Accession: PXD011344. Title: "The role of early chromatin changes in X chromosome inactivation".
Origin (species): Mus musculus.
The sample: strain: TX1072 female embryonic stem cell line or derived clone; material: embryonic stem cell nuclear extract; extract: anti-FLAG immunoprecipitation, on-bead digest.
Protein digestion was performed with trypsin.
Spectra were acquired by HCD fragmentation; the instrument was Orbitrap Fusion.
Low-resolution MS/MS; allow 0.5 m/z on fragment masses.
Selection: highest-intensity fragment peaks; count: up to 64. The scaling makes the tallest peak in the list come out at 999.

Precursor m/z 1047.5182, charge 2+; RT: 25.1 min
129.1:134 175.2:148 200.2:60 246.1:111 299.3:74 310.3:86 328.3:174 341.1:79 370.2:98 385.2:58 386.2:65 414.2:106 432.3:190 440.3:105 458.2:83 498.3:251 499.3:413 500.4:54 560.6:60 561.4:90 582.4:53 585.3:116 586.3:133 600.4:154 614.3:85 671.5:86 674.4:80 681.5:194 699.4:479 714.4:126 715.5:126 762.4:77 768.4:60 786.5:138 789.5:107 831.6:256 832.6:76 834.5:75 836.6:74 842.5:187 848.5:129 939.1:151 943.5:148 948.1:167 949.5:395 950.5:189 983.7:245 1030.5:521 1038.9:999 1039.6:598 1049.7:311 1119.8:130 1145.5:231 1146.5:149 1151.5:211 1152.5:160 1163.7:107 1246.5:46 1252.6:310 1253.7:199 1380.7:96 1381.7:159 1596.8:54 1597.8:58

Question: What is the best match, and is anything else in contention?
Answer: KAQGLSEQTSDTSSLESVAR
Conf.: 0.99

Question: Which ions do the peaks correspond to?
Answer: y1 = 175.2, b2 = 200.2, y2 = 246.1, b3-H2O = 310.3, b3 = 328.3, b4 = 385.2, y4-H2O = 414.2, y4 = 432.3, b5 = 498.3, y5 = 561.4, b6 = 585.3, y6 = 674.4, b7 = 714.4, b8 = 842.5, y8 = 848.5, y18-H2O++ = 939.1, b9 = 943.5, y18++ = 948.1, y9 = 949.5, y9 13C = 950.5, y19++ = 983.7, b10 = 1030.5, p-H2O++ = 1038.9, b11 = 1145.5, b11 13C = 1146.5, y11 = 1151.5, y11 13C = 1152.5, b12 = 1246.5, y12 = 1252.6, y12 13C = 1253.7, y13 = 1380.7, y15 = 1596.8, y15 13C = 1597.8

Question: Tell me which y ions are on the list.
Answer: y1, y2, y4, y5, y6, y8, y9, y11, y12, y13, y15, y18 and y19.

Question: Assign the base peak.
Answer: m/z 1038.9 corresponds to p-H2O++, i.e. the whole peptide after loss of water.

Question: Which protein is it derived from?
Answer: Transcriptional repressor NF-X1 (Nfx1, B1AY10), residues 117 to 136.